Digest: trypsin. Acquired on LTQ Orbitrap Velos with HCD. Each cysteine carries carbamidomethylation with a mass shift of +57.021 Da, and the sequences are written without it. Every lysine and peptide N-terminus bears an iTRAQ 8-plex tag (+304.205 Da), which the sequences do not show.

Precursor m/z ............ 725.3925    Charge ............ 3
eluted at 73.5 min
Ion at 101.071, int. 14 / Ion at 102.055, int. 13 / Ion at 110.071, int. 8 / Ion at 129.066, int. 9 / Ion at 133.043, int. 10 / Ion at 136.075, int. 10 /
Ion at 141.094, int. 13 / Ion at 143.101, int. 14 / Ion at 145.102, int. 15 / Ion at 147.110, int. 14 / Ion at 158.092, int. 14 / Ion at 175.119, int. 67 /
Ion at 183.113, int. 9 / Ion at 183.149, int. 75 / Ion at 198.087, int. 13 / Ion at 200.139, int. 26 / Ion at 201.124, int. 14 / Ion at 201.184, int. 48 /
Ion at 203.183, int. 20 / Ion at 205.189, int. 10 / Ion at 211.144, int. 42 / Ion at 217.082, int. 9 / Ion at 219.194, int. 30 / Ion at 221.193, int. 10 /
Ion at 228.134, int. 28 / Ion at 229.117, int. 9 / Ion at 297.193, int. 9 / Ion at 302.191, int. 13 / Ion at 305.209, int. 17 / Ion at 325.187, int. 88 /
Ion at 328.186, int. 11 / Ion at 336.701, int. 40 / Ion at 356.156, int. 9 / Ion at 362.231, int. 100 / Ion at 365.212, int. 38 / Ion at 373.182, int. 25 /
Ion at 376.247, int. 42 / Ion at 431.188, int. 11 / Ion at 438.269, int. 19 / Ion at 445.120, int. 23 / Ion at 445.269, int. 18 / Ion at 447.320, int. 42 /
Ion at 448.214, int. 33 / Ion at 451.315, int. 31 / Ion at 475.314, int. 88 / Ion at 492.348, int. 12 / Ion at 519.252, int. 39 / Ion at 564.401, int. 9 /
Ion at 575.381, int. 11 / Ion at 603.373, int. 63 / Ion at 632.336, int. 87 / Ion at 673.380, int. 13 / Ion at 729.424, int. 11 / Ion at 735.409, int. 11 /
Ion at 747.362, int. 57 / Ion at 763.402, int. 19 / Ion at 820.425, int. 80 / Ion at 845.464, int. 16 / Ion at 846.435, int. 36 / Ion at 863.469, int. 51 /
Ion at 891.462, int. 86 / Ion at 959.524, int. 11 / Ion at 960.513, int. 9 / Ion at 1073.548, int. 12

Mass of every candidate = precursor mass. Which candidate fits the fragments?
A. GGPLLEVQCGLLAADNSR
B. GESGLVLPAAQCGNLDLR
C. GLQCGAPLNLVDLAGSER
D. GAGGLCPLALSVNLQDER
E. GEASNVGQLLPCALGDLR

Option C. Looking at matched b and y ions, we get 2 for A, 2 for B, 14 for C, 4 for D and 3 for E.

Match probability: 0.90
What each peak is:
175.119  y1
448.214  y4
519.252  y5
632.336  y6
747.362  y7
846.435  y8
959.524  y9
1073.548  y10
362.231  b1
475.314  b2
603.373  b3
763.402  b4
820.425  b5
891.462  b6
158.092  y1-NH3
373.182  y3-H2O
431.188  y4-NH3
447.320  a2
575.381  a3
735.409  a4
863.469  a6
129.066  internal-GA
183.149  internal-PL-CO
200.139  internal-LN-CO
201.124  internal-DL-CO
211.144  internal-PL
217.082  internal-SE
228.134  internal-LN
229.117  internal-DL
325.187  internal-PLN
328.186  internal-LVD
438.269  internal-PLNL
101.071  imm. Q
102.055  imm. E
133.043  imm. C(cam)
305.209  whole tag
960.513  y9 M+1